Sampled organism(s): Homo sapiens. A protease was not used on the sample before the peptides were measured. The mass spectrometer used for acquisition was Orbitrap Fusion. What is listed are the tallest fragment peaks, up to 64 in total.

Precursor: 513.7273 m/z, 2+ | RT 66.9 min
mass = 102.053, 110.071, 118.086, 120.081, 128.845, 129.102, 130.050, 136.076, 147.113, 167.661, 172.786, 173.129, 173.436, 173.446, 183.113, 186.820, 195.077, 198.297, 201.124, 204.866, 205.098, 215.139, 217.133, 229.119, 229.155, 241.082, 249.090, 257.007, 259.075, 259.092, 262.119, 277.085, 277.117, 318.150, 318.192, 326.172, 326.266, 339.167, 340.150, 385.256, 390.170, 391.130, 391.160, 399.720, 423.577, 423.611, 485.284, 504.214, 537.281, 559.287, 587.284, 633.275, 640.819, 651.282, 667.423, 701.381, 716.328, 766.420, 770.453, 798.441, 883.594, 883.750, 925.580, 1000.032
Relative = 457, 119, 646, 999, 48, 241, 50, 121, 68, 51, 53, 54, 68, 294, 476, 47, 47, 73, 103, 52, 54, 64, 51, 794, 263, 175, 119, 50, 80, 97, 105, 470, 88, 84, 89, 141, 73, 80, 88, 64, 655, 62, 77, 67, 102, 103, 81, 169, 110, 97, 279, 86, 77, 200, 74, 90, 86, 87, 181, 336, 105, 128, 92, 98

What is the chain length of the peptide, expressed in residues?
Number of residues: 9.

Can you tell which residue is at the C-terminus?
Valine, symbol V.

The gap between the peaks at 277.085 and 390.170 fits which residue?
The step is 113.085; leucine or isoleucine (L/I) has residue mass 113.084 and matches it.

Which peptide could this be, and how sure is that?
M(ox)EIGGFEEV [confident]

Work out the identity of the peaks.
118.086	y1
120.081	imm. F
205.098	int(GF)
229.119	y2-18
241.082	int(EE-18)
249.090	a2
259.075	b2-18
259.092	int(EE)
262.119	int(GGF)
277.085	b2
277.117	int(FE)
326.172	b3-64
390.170	b3
391.160	int(GGFE)
504.214	b5
587.284	b6-64
633.275	b6-18
651.282	b6
716.328	b7-64